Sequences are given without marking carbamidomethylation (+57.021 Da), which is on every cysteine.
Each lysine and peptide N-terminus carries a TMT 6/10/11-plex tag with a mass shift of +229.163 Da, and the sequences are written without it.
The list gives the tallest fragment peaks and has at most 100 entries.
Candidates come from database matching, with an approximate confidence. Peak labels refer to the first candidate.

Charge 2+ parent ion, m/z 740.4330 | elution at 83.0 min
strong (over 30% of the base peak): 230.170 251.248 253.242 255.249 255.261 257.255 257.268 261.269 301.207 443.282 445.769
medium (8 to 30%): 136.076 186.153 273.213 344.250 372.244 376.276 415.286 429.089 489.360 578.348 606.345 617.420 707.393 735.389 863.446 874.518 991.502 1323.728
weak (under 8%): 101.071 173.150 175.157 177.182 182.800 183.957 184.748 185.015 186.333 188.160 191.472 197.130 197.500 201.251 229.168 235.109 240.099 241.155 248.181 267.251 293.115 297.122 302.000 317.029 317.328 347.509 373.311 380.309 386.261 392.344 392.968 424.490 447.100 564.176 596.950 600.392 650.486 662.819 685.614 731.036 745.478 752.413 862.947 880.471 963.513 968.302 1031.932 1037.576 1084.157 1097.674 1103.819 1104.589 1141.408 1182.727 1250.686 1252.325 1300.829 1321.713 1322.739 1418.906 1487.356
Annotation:
immonium Q 101.071
immonium Y 136.076
tag ion 230.170
a1 273.213
b1 301.207
a2 344.250
b2 372.244
y1 376.276
a3 415.286
b3 443.282
y2 489.360
a4 578.348
y3-NH3 600.392
b4 606.345
y3 617.420
a5 707.393
b5 735.389
y4 745.478
b6 863.446
y5 874.518
a7 963.513
b7 991.502
y6 1037.576
b8 1104.589
Suggested sequence: AAAYEQQLK [secure]
Theoretical neutral mass: 1478.8499 Da | Precursor error: +1.1 ppm | Bond coverage: 8 of 8 | Neutral mass: 1478.851 Da | Residues whose order the peaks leave open: none

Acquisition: The sample analysed here came from Cyprinodon variegatus. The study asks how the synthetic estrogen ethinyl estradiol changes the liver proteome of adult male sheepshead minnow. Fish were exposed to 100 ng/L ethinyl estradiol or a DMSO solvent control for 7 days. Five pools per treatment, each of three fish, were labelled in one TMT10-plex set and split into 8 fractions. Proteins were subjected to digestion with trypsin. The mass spectrometer was LTQ Orbitrap Elite.